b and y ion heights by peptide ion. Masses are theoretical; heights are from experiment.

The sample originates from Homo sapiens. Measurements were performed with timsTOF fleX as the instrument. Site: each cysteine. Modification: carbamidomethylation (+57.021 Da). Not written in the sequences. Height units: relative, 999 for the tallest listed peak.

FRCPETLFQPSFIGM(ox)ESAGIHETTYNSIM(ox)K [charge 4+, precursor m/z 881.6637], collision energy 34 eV
1. 1367.149;735 <y24^2>
2. 1363.646;405 <b11>
3. 1237.072;495 <y22^2>
4. 1179.562;826 <b9>
5. 1173.043;809 <y21^2>
6. 1124.517;363 <y20^2>
7. 1081.001;347 <y19^2>
8. 1051.503;248 <b8>
9. 1007.466;438 <y18^2>
10. 973.466;503 <y8>
11. 950.924;759 <y17^2>
12. 922.414;462 <y16^2>
13. 904.435;413 <b7>
14. 872.418;165 <y7>
15. 848.896;347 <y15^2>
16. 840.914;173 <b14^2>
17. 812.403;999 <b13^2>
18. 791.350;636 <b6>
19. 784.375;405 <y14^2>
20. 755.861;619 <b12^2>
21. 740.859;91 <y13^2>
22. 690.303;215 <b5>
23. 682.327;413 <b11^2>
24. 608.307;231 <y5>
25. 590.284;710 <b9^2>
26. 526.255;669 <b8^2>
27. 464.207;413 <b3>
28. 452.721;735 <b7^2>
29. 294.148;272 <y2>

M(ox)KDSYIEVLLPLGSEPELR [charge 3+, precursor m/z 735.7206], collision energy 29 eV
1. 1208.623;110 <b10>
2. 1110.615;207 <y10>
3. 1095.539;216 <b9>
4. 1016.021;382 <b18^2>
5. 997.531;999 <y9>
6. 982.455;226 <b8>
7. 900.479;180 <y8>
8. 883.387;272 <b7>
9. 787.394;451 <y7>
10. 781.910;290 <b14^2>
11. 754.344;166 <b6>
12. 738.394;354 <b13^2>
13. 730.373;161 <y6>
14. 709.884;331 <b12^2>
15. 653.342;244 <b11^2>
16. 643.341;253 <y5>
17. 641.260;336 <b5>
18. 604.815;115 <b10^2>
19. 555.811;253 <y10^2>
20. 548.273;387 <b9^2>
21. 514.298;235 <y4>
22. 499.269;387 <y9^2>
23. 491.731;341 <b8^2>

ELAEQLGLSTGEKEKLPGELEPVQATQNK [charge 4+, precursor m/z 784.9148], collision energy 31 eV
1. 1410.722;107 <y13>
2. 1127.605;452 <y10>
3. 1126.586;738 <b21^2>
4. 1048.055;868 <y19^2>
5. 1014.521;404 <y9>
6. 941.002;690 <b18^2>
7. 885.479;571 <y8>
8. 863.965;511 <b16^2>
9. 788.426;250 <y7>
10. 705.865;606 <y13^2>
11. 689.358;606 <y6>
12. 684.356;226 <b6>
13. 571.272;547 <b5>
14. 561.299;654 <y5>
15. 507.764;714 <y9^2>
16. 443.243;999 <y8^2>
17. 394.717;119 <y7^2>
18. 243.134;571 <b2>

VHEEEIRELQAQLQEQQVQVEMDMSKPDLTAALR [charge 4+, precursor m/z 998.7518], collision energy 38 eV
1. 1317.683;428 <y12>
2. 1265.636;680 <y22^2>
3. 1209.094;351 <y21^2>
4. 1094.553;384 <b18^2>
5. 1071.616;406 <y10>
6. 1045.019;714 <b17^2>
7. 1016.514;527 <y18^2>
8. 916.961;362 <b15^2>
9. 856.489;736 <y8>
10. 852.439;955 <b14^2>
11. 789.387;736 <y14^2>
12. 788.410;966 <b13^2>
13. 737.346;538 <b6>
14. 731.868;999 <b12^2>
15. 632.320;680 <b10^2>
16. 624.262;593 <b5>
17. 601.832;571 <y11^2>
18. 366.177;494 <b3>

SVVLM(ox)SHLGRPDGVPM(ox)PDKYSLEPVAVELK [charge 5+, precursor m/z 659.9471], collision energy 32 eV
1. 1263.667;314 <y23^2>
2. 1247.688;231 <y11>
3. 1150.064;102 <b21^2>
4. 1084.625;435 <y10>
5. 1025.016;416 <b19^2>
6. 997.593;259 <y9>
7. 994.524;574 <y18^2>
8. 960.969;481 <b18^2>
9. 916.479;462 <y16^2>
10. 884.509;379 <y8>
11. 794.435;749 <y14^2>
12. 755.466;971 <y7>
13. 732.885;999 <b14^2>
14. 688.395;694 <y12^2>
15. 683.351;796 <b13^2>
16. 658.413;287 <y6>
17. 654.840;370 <b12^2>
18. 559.345;407 <y5>
19. 548.800;990 <b10^2>
20. 488.308;629 <y4>
21. 378.237;768 <y7^2>

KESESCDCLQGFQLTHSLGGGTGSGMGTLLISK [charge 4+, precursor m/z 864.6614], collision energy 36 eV
1. 1363.086;293 <b26^2>
2. 1297.566;333 <b25^2>
3. 1269.055;468 <b24^2>
4. 1230.649;444 <y25^2>
5. 1225.539;690 <b23^2>
6. 1221.651;79 <y13>
7. 1197.028;285 <b22^2>
8. 1174.107;452 <y24^2>
9. 1164.629;166 <y12>
10. 1146.505;721 <b21^2>
11. 1110.078;357 <y23^2>
12. 1109.424;476 <b9>
13. 1089.483;690 <b19^2>
14. 1081.567;571 <y22^2>
15. 1063.582;396 <y11>
16. 1060.972;999 <b18^2>
17. 1006.560;79 <y10>
18. 1004.430;380 <b17^2>
19. 996.340;357 <b8>
20. 960.914;507 <b16^2>
21. 944.004;412 <y20^2>
22. 919.528;428 <y9>
23. 887.462;412 <y19^2>
24. 862.507;428 <y8>
25. 836.309;246 <b7>
26. 785.319;602 <b13^2>
27. 731.466;396 <y7>
28. 721.290;745 <b12^2>
29. 674.445;262 <y6>
30. 668.350;412 <y15^2>
31. 647.756;745 <b11^2>
32. 639.840;317 <y14^2>
33. 619.245;206 <b10^2>
34. 611.329;690 <y13^2>
35. 573.397;79 <y5>
36. 555.216;325 <b9^2>
37. 498.673;761 <b8^2>
38. 474.219;373 <b4>
39. 460.313;270 <y4>
40. 431.757;674 <y8^2>
41. 418.658;516 <b7^2>
42. 234.145;547 <y2>

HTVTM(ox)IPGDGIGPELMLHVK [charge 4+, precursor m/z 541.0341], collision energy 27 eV
1. 1025.472;523 <b10>
2. 1023.566;262 <y9>
3. 968.451;630 <b9>
4. 966.544;725 <y8>
5. 796.402;107 <b7>
6. 740.449;559 <y6>
7. 731.890;892 <y14^2>
8. 699.349;369 <b6>
9. 627.365;250 <y5>
10. 586.265;297 <b5>
11. 512.286;856 <y9^2>
12. 496.324;749 <y4>
13. 483.776;868 <y8^2>
14. 439.230;999 <b4>
15. 435.249;559 <y7^2>

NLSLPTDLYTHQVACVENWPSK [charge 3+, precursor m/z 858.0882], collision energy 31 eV
1. 1129.549;885 <y19^2>
2. 1090.499;303 <y9>
3. 1017.525;632 <b9>
4. 973.957;658 <y16^2>
5. 859.431;999 <y7>
6. 857.417;139 <b15^2>

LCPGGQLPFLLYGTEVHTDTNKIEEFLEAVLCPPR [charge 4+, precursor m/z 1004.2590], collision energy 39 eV
1. 1517.782;584 <b14>
2. 1330.682;226 <y11>
3. 1201.640;226 <y10>
4. 1100.541;744 <b20^2>
5. 1083.566;85 <b10>
6. 1066.538;368 <y18^2>
7. 1054.571;170 <y9>
8. 1016.014;679 <y17^2>
9. 970.482;462 <b9>
10. 941.487;782 <y8>
11. 812.445;999 <y7>
12. 741.408;396 <y6>
13. 726.360;594 <b7>
14. 642.339;886 <y5>
15. 613.276;198 <b6>
16. 529.255;358 <y4>
17. 371.175;829 <b3>
18. 369.224;716 <y3>
19. 274.122;283 <b2>